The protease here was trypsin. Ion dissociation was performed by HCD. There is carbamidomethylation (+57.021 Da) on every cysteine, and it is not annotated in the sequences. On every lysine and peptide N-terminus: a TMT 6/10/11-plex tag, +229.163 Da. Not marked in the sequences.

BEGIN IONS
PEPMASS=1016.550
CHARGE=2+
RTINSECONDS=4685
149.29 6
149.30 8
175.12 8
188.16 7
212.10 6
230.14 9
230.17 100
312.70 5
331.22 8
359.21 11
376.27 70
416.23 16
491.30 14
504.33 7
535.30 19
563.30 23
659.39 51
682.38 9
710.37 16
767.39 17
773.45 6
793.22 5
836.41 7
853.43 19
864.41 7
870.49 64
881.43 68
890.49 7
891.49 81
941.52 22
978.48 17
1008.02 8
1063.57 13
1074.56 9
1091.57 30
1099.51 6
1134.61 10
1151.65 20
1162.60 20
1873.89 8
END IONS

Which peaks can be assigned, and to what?
212.10 [internal NP], 230.17 [intact tag], 331.22 [a1], 359.21 [b1], 376.27 [y1], 416.23 [b2], 491.30 [y2], 535.30 [a3], 563.30 [b3], 659.39 [y4], 682.38 [a4], 710.37 [b4], 767.39 [b5], 853.43 [a6], 864.41 [b6-17], 870.49 [y6], 881.43 [b6], 941.52 [y7], 978.48 [b7], 1008.02 [precursor-17^2+], 1063.57 [a8], 1091.57 [b8], 1134.61 [a9], 1151.65 [y9], 1162.60 [b9]

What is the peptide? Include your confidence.
EGFFGNPLAPNPADK
Confidence in the match: 0.99

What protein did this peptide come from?
Laminin subunit gamma-1 (Lamc1, P02468, Mus musculus), residues 864 to 878.

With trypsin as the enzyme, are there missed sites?
No missed sites.

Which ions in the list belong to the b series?
b1, b2, b3, b4, b5, b6, b7, b8 and b9.